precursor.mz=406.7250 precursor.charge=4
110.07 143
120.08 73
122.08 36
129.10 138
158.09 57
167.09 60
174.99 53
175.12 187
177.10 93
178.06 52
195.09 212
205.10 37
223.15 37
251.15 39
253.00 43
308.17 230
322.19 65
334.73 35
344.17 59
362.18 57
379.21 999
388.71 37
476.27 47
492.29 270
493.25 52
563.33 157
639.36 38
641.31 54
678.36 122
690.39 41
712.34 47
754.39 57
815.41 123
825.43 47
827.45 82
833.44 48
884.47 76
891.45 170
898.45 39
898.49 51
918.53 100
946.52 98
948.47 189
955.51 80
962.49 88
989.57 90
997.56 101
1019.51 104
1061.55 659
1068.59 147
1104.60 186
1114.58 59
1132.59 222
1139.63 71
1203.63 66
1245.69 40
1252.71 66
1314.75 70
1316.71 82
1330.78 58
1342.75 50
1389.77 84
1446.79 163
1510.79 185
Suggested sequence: LGHLKIM[Oxidation]HDAIGFR (confident)
Formula: C73H118N22O18S | Calculated mass: 1622.8715 Da | Mass error: -0.4 ppm | Matched intensity: 72% | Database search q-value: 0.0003
Interpreted peaks:
110.07  H immonium
120.08  F immonium
158.09  y1-NH3+
167.09  int. GH-CO
175.12  y1+
177.10  int. GF-CO
195.09  int. GH
205.10  int. GF
223.15  int. HL-CO
251.15  int. HL
308.17  b3+
322.19  y2+
362.18  y3-NH3+
379.21  y3+
492.29  y4+
563.33  y5+
678.36  y6+
815.41  y7+
898.45  y8-CH4SO+
918.53  a8+
946.52  b8+
997.56  b9-CH4SO+
1061.55  b9+
1068.59  b10-CH4SO+
1104.60  a10+
1114.58  b10-H2O+
1132.59  b10+
1139.63  y10-CH4SO+
1203.63  y10+
1252.71  y11-CH4SO+
1316.71  y11+
1389.77  y12-CH4SO+
1446.79  y13-CH4SO+
1510.79  y13+

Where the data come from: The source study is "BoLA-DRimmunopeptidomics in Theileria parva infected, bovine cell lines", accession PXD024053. The sample was sourced from Bos taurus. A protease was not used on the sample before the peptides were measured.